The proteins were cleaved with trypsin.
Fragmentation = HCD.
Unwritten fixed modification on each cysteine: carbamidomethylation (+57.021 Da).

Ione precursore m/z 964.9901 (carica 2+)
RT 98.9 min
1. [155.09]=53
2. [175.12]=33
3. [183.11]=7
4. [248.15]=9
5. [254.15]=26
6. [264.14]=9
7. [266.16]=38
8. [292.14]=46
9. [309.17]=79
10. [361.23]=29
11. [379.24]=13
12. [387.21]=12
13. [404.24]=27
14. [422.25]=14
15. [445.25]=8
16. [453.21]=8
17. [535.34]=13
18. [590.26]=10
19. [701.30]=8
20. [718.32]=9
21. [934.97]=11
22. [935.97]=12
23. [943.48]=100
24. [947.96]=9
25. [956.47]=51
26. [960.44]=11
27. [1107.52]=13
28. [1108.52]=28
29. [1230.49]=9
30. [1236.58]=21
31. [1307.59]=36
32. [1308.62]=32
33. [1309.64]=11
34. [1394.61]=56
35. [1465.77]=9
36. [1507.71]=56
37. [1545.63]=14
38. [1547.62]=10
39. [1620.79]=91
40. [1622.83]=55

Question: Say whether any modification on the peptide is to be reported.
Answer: Yes. Reportable: carbamylation on the N-terminus.

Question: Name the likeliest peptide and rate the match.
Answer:
1. [Carbamyl]-HKLLSAEFLEQHYDR - almost certain

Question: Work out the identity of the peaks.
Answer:
ion	m/z
y13	1620.79
b2	309.17
y12	1507.71
y11	1394.61
precursor-NH3++	956.47
b2-NH3	292.14
y10	1307.59
y1	175.12
b3-H2O	404.24
y9	1236.58
b3	422.25
y8	1107.52
b4	535.34
y7	960.44
y4	590.26
y5	718.32
y5-NH3	701.30
y3	453.21

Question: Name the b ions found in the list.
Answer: b2, b3 and b4.

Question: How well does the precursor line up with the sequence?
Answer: The error is +6.0 ppm relative to the theoretical m/z of 964.9843.